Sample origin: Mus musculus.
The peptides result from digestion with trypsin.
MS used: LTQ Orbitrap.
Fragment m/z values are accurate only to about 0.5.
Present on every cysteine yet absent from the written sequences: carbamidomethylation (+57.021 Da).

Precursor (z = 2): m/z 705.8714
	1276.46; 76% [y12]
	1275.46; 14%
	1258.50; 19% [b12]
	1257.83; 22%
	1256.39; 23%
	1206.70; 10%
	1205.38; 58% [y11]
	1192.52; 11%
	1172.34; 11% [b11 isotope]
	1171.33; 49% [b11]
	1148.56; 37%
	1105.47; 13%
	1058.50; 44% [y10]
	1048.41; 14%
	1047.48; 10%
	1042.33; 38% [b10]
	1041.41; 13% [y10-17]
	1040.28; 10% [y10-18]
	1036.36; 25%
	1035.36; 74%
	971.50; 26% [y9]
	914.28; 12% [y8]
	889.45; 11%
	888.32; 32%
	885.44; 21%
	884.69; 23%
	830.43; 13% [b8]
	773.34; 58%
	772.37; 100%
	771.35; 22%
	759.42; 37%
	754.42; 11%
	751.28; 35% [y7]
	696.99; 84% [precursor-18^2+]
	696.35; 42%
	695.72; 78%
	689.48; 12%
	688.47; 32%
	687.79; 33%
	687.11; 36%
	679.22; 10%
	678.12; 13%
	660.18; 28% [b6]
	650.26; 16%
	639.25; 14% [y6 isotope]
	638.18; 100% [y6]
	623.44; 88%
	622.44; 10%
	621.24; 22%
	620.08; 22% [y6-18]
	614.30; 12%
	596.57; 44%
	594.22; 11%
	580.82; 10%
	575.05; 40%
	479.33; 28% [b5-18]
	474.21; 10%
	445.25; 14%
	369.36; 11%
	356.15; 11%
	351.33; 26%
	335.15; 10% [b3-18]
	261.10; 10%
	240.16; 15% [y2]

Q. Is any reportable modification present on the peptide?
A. Yes. To report: a heavy SILAC label on K1 and a heavy SILAC label on K13.

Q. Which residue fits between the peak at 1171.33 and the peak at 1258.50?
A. Observed difference: 87.17. Matching residue: serine (S). Residue mass: 87.03.

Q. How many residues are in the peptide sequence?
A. Its length is 13 residues.

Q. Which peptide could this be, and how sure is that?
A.
#1 K[Label:13C(6)]AFSGYLGPDESK[Label:13C(6)] - 0.99

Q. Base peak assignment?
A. mz=638.18; ion=y6; description=the last 6 residues (GPDESK), charge 1+